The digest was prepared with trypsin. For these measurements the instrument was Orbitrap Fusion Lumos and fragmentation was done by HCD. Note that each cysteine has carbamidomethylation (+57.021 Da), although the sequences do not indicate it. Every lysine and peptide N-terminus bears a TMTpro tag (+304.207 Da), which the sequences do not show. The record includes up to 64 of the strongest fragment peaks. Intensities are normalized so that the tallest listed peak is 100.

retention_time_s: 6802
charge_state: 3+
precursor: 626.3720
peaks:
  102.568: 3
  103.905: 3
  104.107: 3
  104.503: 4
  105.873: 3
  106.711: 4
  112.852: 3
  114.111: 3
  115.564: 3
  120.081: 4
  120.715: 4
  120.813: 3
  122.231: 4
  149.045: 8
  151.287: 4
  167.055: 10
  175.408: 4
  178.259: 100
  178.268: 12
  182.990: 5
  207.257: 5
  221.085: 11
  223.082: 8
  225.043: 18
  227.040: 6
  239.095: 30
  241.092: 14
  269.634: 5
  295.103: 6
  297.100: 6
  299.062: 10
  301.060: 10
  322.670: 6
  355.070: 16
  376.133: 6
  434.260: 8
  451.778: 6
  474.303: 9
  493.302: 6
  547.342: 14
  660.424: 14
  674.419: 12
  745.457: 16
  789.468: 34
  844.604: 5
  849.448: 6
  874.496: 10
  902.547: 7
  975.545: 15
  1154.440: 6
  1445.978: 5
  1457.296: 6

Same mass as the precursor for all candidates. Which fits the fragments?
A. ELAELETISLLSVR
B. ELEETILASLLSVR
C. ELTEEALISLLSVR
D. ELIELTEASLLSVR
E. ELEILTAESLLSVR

ELIELTEASLLSVR, listed as D. Matching the b and y ions to the spectrum gives 4 for A, 5 for B, 4 for C, 10 for D and 8 for E.

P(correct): 99%
Explained peaks: 434.260 is b1, 474.303 is y4, 547.342 is b2, 660.424 is b3, 674.419 is y6, 745.457 is y7, 789.468 is b4, 874.496 is y8, 902.547 is b5, 975.545 is y9